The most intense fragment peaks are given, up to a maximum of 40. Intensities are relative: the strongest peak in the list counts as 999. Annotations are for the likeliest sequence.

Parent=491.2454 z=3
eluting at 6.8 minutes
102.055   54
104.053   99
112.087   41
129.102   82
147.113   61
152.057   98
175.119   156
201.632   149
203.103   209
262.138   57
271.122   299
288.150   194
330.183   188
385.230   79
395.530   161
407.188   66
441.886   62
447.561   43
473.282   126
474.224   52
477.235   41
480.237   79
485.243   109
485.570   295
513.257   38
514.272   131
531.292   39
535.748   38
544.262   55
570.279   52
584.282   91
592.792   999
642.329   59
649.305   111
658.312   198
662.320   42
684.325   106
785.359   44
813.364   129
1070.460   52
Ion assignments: y1 +R = 175.12 | y3^2 +AR = 201.63 | y4 +E = 531.29 | y5^2 +Q = 330.18 | y8^2 +GNE = 480.24 | y9^2 +Q = 544.26 | y10^2 +P = 592.79 | y10^3 = 395.53 | y11^3 +R = 447.56 | b2 +MR = 288.15 | b4 +PQ = 513.26 | b5 +G = 570.28 | b6 +N = 684.33 | b7 +E = 813.36 | b7^2 = 407.19 | b9 +QE = 1070.46 | b11^2 +AR = 649.31 | y3-NH3 = 385.23 | y4-NH3 = 514.27 | y5-NH3 = 642.33 | y10-NH3^2 = 584.28 | y11-NH3^2 = 662.32 | b2-NH3 = 271.12 | precursor-H2O^3 = 485.24 | precursor-NH3^3 = 485.57 | imm(E) = 102.06 | imm(M) = 104.05 | imm(R-NH3) = 112.09
Possible sequences:
* MRPQGNEQEARR (high, 99%)
Calculated mass: 1470.7110 Da
Precursor mass error: +2.3 ppm
Matched intensity: 79%
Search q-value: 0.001
Protein match: RNA methyltransferase, TrmH family, group 3 (Amuc_1080, B2UR21)
Neutral mass: 1470.714 Da
Peptide ends: one end was not made by the enzyme

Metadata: Biological source: Akkermansia muciniphila ATCC BAA-835. Recorded for this sample: strain: MucT (ATCC BAA-835); material: cells; medium: basal medium; treatment: vehicle control; time: 12 h. The peptides result from digestion with trypsin. Which instrument and fragmentation? Orbitrap Exploris 480 and HCD.